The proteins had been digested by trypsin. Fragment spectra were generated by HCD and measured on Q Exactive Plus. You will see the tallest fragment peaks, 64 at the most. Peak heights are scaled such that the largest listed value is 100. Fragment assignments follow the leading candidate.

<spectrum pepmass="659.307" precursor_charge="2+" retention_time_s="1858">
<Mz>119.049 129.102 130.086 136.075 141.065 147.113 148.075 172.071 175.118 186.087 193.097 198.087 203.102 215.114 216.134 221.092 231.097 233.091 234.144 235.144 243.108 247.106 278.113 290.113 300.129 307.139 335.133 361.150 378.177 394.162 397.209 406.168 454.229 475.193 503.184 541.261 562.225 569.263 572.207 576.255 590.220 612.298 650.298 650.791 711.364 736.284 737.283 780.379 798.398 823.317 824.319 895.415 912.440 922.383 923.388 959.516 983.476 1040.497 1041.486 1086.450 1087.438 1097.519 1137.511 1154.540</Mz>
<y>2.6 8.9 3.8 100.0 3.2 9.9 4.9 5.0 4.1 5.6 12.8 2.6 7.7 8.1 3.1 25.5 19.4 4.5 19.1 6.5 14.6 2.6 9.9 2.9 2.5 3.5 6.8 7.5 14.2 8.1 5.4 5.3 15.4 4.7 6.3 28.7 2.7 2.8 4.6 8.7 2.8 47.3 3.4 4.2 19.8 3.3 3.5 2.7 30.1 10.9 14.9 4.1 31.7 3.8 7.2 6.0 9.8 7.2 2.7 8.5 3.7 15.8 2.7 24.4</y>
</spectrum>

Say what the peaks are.
147.113,y1
234.144,y2
397.209,y3
454.229,y4
541.261,y5
612.298,y6
711.364,y7
798.398,y8
912.440,y9
983.476,y10
1040.497,y11
1097.519,y12
1154.540,y13
221.092,b2
278.113,b3
335.133,b4
406.168,b5
129.102,y1-H2O
130.086,y1-NH3
216.134,y2-H2O
895.415,y9-NH3
1137.511,y13-NH3
569.263,y13-NH3++
503.184,b6-NH3
590.220,b7-NH3
193.097,a2
307.139,a4
378.177,a5
650.298,p-H2O++
650.791,p-NH3++
172.071,int. GGG
186.087,int. AN
243.108,int. GAN
300.129,int. GGAN
136.075,Imm-Y

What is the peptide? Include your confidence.
YGGGANSVASGYSK
Conf.: high, 99%